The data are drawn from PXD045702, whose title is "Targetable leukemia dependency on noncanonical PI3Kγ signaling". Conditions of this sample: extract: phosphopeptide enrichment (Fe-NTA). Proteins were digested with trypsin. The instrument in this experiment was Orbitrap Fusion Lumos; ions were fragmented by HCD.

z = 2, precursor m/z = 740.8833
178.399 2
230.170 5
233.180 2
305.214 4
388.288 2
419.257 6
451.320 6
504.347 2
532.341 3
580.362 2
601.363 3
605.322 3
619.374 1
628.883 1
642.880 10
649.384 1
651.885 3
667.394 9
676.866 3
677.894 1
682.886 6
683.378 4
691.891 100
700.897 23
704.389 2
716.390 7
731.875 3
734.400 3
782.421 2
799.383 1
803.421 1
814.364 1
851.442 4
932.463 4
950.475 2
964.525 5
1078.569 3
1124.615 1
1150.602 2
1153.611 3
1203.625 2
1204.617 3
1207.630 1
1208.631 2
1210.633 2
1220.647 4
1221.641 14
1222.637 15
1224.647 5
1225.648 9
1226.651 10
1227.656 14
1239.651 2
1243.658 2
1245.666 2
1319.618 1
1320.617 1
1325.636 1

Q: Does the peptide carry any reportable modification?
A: Yes, this peptide carries a TMTpro tag on the N-terminus, phosphorylation on S3 and a TMTpro tag on K7.

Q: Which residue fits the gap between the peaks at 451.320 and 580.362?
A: A difference of 129.042 is observed; it matches glutamate (E), residue mass 129.043.

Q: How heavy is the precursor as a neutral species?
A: From (m/z − 1.00728) × 2 we get 1479.752 Da.

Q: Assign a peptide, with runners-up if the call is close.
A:
1. (tmtpro)-NLS(ph)DSEK(tmtpro) | 98%

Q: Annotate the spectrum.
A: 305.214 intact tag | 419.257 b1 | 451.320 y1 | 504.347 a2 | 532.341 b2 | 580.362 y2 | 601.363 b3-H3PO4 | 649.384 y3-H2O | 667.394 y3 | 691.891 prec-H3PO4++ | 716.390 b4-H3PO4 | 731.875 prec-H2O++ | 782.421 y4 | 803.421 b5-H3PO4 | 814.364 b4 | 851.442 y5-H3PO4 | 932.463 b6-H3PO4 | 964.525 y6-H3PO4

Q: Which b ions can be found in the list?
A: b1, b2 and b4.

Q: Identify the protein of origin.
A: Transcription factor A, mitochondrial (TFAM, Q00059), residues 191 to 197.